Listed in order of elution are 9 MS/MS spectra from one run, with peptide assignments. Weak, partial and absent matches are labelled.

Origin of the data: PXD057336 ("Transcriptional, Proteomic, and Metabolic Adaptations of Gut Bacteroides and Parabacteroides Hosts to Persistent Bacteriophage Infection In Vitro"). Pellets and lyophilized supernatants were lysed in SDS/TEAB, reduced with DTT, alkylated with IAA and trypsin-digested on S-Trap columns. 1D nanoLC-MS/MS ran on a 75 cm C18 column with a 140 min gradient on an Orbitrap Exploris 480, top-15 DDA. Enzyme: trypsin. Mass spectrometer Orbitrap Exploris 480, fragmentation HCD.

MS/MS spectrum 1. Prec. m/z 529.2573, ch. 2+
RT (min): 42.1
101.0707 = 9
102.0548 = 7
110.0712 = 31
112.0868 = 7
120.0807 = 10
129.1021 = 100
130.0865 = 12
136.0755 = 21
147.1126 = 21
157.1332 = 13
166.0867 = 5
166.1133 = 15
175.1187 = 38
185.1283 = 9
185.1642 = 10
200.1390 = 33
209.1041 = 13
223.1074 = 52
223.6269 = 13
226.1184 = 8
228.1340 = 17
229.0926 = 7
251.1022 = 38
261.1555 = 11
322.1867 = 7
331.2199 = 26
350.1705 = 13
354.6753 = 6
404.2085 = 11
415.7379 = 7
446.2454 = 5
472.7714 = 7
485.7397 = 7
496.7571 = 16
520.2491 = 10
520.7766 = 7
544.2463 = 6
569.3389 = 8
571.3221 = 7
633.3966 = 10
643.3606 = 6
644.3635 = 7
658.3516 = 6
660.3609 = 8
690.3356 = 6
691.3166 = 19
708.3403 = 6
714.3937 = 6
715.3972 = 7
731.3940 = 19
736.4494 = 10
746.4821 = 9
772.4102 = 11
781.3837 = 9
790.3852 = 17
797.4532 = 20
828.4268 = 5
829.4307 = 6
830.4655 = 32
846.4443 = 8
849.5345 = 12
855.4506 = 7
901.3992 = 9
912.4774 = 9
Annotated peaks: 175.12 is y1, 331.22 is y2, 446.25 is y3, 708.34 is y5, 354.68 is y5^2, 404.21 is y6^2, 485.74 is y7^2, 251.10 is b2, 350.17 is b3, 544.25 is y4-NH3, 690.34 is y5-H2O, 691.32 is y5-NH3, 790.39 is y6-NH3, 223.11 is a2, 520.25 is precursor-H2O^2, 112.09 is imm R-NH3, 120.08 is imm F, 136.08 is imm Y
Match: SYVFDDRR
Probability correct: 99%
Formula: C46H68N14O15

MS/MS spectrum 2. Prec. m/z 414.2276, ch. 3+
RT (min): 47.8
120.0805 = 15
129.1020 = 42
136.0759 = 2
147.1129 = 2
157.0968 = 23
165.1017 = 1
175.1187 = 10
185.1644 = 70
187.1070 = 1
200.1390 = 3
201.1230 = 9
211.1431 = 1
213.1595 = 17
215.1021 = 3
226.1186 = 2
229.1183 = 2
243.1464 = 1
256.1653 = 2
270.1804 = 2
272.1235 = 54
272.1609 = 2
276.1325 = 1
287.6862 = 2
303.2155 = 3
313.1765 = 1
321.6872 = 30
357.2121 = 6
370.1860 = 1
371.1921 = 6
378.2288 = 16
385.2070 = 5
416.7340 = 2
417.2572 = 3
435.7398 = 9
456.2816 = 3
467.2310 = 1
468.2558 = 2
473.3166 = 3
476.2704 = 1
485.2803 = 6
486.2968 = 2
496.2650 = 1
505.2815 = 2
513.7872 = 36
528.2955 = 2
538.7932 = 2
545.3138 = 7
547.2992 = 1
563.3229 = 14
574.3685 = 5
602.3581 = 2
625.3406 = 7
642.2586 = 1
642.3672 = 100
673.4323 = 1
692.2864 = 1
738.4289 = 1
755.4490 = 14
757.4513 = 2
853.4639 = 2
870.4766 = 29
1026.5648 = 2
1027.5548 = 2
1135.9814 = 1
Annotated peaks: 147.11 is y1, 303.22 is y2, 473.32 is y4, 574.37 is y5, 287.69 is y5^2, 673.43 is y6, 547.30 is y9^2, 276.13 is b2, 129.10 is y1-H2O, 200.14 is y3-NH3^2, 538.79 is y9-NH3^2, 120.08 is imm F, 136.08 is imm Y
Match: FQEYVTGLRK
Probability correct: 90%
Formula: C57H89N15O16
Probably co-isolated: IVGVDLPQNKR (3+), giving 175.12 is y1, 213.16 is b2, 270.18 is b3, 417.26 is y3, 545.31 is y4, 642.37 is y5, 755.45 is y6, 870.48 is y7, 1026.56 is y9

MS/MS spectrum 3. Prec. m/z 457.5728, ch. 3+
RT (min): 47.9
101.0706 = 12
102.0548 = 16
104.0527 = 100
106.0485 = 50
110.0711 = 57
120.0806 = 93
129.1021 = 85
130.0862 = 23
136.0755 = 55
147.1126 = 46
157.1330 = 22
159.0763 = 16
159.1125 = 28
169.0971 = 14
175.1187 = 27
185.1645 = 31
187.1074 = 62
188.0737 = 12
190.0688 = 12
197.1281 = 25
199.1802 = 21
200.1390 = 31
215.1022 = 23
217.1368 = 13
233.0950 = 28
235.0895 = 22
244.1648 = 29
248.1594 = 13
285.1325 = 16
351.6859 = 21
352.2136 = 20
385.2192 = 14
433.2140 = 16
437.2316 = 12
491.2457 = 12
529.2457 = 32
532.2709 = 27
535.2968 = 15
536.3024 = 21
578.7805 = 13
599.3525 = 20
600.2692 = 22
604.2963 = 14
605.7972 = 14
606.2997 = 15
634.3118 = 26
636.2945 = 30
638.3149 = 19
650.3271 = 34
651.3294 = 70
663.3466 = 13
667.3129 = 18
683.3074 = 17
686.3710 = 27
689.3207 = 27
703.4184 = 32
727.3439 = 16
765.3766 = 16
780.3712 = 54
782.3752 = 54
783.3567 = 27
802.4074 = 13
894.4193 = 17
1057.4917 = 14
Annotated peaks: 147.11 is y1, 248.16 is y2, 385.22 is y3, 599.35 is y5, 285.13 is b2, 600.27 is b5, 129.10 is y1-H2O, 130.09 is y1-NH3, 683.31 is b6-H2O, 110.07 is imm H, 120.08 is imm F
Match: HFSLDTATIHTK
Probability correct: 99%
Formula: C61H95N17O19

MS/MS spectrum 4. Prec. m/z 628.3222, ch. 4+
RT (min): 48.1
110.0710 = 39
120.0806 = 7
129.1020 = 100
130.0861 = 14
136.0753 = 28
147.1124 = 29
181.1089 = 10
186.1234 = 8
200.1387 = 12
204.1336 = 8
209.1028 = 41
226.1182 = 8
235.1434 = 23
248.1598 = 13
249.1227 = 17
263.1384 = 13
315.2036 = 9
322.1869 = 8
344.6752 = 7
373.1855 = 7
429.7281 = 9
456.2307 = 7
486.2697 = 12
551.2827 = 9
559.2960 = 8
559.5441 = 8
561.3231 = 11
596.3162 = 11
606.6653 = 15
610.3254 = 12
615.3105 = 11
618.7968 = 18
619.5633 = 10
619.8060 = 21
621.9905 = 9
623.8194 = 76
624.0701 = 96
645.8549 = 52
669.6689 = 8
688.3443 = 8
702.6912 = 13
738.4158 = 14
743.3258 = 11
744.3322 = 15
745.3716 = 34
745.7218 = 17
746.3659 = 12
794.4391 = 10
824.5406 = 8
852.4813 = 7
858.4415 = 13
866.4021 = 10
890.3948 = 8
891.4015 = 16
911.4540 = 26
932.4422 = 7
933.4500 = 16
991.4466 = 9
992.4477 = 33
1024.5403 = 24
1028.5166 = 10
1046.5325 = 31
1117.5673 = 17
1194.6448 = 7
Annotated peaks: 147.11 is y1, 248.16 is y2, 561.32 is y5, 852.48 is y7, 645.85 is y11^2, 738.42 is y13^2, 669.67 is y17^3, 702.69 is y18^3, 559.30 is y19^4, 129.10 is y1-H2O, 130.09 is y1-NH3, 486.27 is b4-H2O, 615.31 is b5-H2O, 249.12 is a2, 623.82 is precursor-H2O^4, 624.07 is precursor-NH3^4, 120.08 is imm F, 136.08 is imm Y, 559.54 is y19^4 13C
Match: EFKVEC(+57.02)NQGKPQVNYKEAITK
Probability correct: 90%
Formula: C110H176N30O35S
Probably co-isolated: AENERPTLIIGHTVM(+15.99)GK (3+), giving 204.13 is y2, 551.28 is y5, 688.34 is y6, 911.45 is b8, 1024.54 is b9, 1194.64 is b11

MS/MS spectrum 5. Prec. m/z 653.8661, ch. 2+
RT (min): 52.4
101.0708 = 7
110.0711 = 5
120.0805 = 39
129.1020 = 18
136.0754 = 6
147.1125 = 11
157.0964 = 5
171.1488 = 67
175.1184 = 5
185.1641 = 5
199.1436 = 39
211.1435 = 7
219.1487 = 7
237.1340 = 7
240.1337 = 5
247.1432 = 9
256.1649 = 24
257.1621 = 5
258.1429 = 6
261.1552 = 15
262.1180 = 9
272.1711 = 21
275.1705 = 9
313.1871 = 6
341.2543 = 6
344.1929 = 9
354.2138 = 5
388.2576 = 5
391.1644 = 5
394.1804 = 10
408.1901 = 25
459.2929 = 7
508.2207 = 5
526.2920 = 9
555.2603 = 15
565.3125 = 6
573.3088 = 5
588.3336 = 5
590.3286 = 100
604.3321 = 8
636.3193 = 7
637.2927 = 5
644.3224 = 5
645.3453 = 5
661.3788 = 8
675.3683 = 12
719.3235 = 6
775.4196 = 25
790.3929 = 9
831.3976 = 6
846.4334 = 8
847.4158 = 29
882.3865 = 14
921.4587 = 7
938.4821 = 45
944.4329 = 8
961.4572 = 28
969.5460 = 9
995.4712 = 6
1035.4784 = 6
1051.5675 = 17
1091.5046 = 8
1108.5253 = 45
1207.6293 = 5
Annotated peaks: 147.11 is y1, 661.38 is y5, 775.42 is y6, 938.48 is y7, 1051.57 is y8, 526.29 is y8^2, 604.33 is y10^2, 157.10 is b2, 256.16 is b3, 921.46 is y7-NH3, 129.10 is a2, 120.08 is imm F, 136.08 is imm Y
Match: VGVIYNFNRPK
Probability correct: 99%
Formula: C61H95N17O15

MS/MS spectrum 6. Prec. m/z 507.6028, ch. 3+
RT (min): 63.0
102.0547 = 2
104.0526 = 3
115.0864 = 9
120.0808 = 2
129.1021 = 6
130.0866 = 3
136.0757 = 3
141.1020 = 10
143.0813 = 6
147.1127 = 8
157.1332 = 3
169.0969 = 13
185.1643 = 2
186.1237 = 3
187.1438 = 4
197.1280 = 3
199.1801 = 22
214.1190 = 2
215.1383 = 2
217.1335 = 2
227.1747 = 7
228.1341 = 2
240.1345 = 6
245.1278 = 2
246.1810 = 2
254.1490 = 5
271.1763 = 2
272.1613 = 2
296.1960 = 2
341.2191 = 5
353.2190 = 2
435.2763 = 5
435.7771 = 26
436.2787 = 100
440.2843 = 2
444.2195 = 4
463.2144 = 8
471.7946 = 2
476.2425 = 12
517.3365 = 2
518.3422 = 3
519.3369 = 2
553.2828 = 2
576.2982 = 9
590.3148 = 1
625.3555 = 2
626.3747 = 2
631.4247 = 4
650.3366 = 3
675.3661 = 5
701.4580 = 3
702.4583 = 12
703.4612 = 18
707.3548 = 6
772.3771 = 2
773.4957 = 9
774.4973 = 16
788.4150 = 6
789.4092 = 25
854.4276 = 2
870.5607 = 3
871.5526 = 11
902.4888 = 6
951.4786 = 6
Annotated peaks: 553.28 is y5, 650.34 is y6, 707.35 is y7, 854.43 is y8, 951.48 is y9, 476.24 is y9^2, 272.16 is b3, 254.15 is b3-H2O, 120.08 is imm F
Match: GTLAGGLPFGPPHSGR
Probability correct: 90%
Formula: C68H105N21O19
Probably co-isolated: IINVLGSDGK (2+), giving 147.11 is y1, 227.17 is b2, 341.22 is b3, 440.28 is b4, 463.21 is y5, 576.30 is y6, 675.37 is y7, 789.41 is y8, 902.49 is y9

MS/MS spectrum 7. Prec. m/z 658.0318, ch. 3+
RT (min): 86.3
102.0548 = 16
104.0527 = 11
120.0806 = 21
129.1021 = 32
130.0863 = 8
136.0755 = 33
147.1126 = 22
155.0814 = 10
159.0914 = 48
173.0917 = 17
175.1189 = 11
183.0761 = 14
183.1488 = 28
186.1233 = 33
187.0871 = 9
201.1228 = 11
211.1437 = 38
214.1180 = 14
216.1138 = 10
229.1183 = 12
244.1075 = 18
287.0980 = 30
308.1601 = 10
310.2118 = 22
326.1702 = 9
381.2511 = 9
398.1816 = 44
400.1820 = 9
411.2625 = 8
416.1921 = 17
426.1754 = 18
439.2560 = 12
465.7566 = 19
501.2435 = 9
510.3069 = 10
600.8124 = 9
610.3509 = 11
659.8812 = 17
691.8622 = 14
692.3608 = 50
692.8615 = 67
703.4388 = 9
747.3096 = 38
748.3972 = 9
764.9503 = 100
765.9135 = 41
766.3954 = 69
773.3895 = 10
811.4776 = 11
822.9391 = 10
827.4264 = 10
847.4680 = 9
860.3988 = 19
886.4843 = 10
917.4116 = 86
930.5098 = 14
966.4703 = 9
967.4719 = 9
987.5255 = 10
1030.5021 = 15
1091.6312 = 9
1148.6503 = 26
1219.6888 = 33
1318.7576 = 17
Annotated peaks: 147.11 is y1, 703.44 is y6, 1091.63 is y10, 1148.65 is y11, 1219.69 is y12, 610.35 is y12^2, 1318.76 is y13, 659.88 is y13^2, 764.95 is y15^2, 129.10 is y1-H2O, 130.09 is y1-NH3, 183.08 is b2-H2O, 426.18 is b4-H2O, 102.05 is a1, 173.09 is a2, 310.21 is int PLV, 381.25 is int PLVA, 159.09 is imm W
Match: EAGWPLVAGSSTLDVTKIK
Probability correct: 90%
Formula: C89H146N22O28

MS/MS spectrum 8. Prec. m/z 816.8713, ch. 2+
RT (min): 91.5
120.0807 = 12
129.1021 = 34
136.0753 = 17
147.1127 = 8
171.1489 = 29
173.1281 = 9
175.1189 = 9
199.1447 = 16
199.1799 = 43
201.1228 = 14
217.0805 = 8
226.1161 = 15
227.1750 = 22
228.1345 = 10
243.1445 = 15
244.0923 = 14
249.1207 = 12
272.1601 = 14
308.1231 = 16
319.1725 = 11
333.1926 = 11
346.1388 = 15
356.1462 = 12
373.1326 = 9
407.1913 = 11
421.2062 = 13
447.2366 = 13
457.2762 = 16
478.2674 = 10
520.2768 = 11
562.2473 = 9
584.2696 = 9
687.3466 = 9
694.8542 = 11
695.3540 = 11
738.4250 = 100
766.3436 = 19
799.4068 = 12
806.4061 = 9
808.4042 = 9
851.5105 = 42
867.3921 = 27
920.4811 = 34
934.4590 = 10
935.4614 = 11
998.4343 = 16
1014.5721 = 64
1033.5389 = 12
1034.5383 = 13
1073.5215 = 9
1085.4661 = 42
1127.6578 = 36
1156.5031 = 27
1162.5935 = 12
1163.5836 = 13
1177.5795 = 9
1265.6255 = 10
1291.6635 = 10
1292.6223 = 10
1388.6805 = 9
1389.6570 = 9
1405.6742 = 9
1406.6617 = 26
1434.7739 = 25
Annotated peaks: 175.12 is y1, 319.17 is y3, 998.43 is y10, 1085.47 is y11, 1156.50 is y12, 766.34 is b7, 867.39 is b8, 346.14 is b3-H2O, 249.12 is a2, 120.08 is imm F
Match: EFSLASMTGFGADGSR
Probability correct: 99%
Formula: C69H105N19O25S
Probably co-isolated: VVSGYLYLPLNAPAR (2+), giving 199.14 is b2, 738.43 is y7, 851.51 is y8, 1014.57 is y9, 1127.66 is y10, 1434.77 is y13

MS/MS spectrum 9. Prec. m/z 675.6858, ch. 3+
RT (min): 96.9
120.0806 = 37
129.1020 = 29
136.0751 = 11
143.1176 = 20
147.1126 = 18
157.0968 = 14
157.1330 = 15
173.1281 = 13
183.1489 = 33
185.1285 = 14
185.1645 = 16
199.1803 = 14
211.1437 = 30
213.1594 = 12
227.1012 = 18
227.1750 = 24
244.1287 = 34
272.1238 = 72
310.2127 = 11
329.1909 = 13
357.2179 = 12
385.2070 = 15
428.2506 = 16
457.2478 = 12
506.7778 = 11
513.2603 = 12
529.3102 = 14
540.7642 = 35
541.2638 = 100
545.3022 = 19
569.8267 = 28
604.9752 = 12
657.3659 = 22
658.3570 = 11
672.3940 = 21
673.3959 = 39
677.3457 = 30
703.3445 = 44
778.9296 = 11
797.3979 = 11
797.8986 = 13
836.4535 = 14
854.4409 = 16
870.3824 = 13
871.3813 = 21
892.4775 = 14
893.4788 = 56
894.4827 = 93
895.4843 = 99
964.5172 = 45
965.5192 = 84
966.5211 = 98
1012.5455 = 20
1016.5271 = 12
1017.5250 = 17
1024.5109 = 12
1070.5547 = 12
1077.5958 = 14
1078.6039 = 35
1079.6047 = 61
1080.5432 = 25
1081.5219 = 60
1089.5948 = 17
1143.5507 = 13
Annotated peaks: 329.19 is y3, 529.31 is y5, 657.37 is y6, 854.44 is y16-H2O^2, 120.08 is imm F
Match: EGLPDSPLFNGQIQSIGPR
Probability correct: 60%